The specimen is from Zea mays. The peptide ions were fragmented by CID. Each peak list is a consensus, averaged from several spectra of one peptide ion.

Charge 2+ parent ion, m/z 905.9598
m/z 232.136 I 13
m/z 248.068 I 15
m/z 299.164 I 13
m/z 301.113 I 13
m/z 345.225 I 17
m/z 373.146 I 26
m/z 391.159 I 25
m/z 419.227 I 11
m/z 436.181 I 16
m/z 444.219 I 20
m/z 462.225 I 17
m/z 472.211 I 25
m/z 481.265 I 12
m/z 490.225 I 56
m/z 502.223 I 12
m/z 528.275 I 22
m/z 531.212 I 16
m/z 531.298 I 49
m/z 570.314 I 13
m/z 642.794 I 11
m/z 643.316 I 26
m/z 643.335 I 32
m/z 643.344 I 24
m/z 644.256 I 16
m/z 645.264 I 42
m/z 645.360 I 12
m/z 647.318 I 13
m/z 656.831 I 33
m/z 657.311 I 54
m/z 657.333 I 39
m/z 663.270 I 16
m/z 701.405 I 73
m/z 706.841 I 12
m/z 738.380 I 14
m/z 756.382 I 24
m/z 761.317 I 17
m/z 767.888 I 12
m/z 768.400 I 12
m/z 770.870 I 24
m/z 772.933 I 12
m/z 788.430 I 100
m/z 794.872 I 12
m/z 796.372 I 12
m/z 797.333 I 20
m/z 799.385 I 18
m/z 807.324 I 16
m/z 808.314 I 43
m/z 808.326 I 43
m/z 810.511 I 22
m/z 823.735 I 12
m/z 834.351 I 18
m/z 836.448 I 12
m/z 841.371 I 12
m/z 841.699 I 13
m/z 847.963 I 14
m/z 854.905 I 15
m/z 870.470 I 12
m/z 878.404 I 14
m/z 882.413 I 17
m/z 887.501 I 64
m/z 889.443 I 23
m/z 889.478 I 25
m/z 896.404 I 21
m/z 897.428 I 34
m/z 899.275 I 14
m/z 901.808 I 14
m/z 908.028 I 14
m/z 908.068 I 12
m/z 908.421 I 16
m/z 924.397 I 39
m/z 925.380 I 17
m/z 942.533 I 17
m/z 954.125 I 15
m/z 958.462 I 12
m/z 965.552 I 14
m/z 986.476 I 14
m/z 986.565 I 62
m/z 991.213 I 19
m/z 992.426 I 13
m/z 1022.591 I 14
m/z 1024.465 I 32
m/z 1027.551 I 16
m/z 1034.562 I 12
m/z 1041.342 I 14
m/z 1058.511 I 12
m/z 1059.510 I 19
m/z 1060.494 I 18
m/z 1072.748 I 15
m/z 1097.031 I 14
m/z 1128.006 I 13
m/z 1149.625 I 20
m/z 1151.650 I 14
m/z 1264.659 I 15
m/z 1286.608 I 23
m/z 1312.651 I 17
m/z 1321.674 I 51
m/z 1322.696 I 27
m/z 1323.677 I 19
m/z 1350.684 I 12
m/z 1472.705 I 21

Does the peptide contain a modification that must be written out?
No, none.

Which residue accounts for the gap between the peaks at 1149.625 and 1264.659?
For a gap of 115.034, the match is aspartate (D), with residue mass 115.027.

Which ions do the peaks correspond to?
232.136: y2 +GR; 345.225: y3 +L; 531.298: y4 +W; 701.405: y6 +GL; 788.430: y7 +S; 887.501: y8 +V; 986.565: y9 +V; 1149.625: y10 +Y; 1264.659: y11 +D; 1321.674: y12 +G; 767.888: y14++ +NV; 391.159: b3 +EFN; 490.225: b4 +V; 924.397: b8; 870.470: y8-NH3; 373.146: b3-H2O; 472.211: b4-H2O; 644.256: b6-H2O; 807.324: b7-H2O; 808.314: b7-NH3; 462.225: a4; 896.404: a8; 897.428: parent-NH3++; 444.219: int(SGLW); 768.400: y14++ isotope; 1322.696: y12 isotope

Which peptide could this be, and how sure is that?
EFNVGDYVVSGLWLGR
Posterior probability: 99%

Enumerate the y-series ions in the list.
y2, y3, y4, y6, y7, y8, y9, y10, y11, y12 and y14.